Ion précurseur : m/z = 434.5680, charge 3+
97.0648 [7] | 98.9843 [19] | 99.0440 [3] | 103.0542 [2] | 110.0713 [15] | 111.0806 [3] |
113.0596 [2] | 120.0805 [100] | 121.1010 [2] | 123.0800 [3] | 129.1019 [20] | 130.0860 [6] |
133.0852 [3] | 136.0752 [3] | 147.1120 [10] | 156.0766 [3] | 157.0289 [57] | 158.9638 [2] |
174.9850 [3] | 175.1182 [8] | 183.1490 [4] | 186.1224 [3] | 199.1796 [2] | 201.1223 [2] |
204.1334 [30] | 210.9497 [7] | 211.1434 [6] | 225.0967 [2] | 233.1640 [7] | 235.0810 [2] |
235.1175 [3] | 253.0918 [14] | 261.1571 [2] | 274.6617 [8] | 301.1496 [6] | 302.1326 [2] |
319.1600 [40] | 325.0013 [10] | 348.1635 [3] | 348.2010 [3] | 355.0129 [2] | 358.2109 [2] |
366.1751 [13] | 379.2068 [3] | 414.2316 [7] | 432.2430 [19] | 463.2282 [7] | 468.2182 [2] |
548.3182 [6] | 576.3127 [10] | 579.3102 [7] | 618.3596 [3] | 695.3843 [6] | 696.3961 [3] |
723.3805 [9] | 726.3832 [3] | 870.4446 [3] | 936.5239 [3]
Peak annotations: y(1) at 147.1120; y(2) at 204.1334; y(3) at 319.1600; y(4) at 432.2430; y(5) at 579.3102; y(6) at 726.3832; y(8) at 936.5239; b(3) at 366.1751; b(4) at 463.2282; b(5) at 576.3127; b(6) at 723.3805; b(7) at 870.4446; y(1)-H2O at 129.1019; y(1)-NH3 at 130.0860; y(2)-H2O at 186.1224; y(3)-H2O at 301.1496; y(3)-NH3 at 302.1326; y(4)-H2O at 414.2316; b(3)-H2O at 348.1635; a(2) at 201.1223; a(5) at 548.3182; a(6) at 695.3843; int. PL-CO at 183.1490; int. PL at 211.1434; int. DH-CO at 225.0967; int. LF-CO at 233.1640; int. HP at 235.1175; int. DH at 253.0918; int. LF at 261.1571; int. HPL at 348.2010; int. PLF at 358.2109; int. PLFFL at 618.3596; imm(H) at 110.0713; imm(F) at 120.0805
Peptide matches:
  LDHPLFFLN[Deamidated]GK - confident
Elemental formula: C63H92N14O16
Precursor error: +0.5 ppm
Protein match: Serine/threonine-protein kinase Haspin homolog ALK1 (ALK1, P43633)
Residues: 645-655
Neutral mass: 1300.682 Da

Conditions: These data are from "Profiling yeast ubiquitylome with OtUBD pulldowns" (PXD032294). This one is from Saccharomyces cerevisiae. Sample details: material: whole cell lysate, affinity pulldown eluate; medium: YPD; time: mid-exponential phase. Protein cleavage by trypsin. Measured on Q Exactive.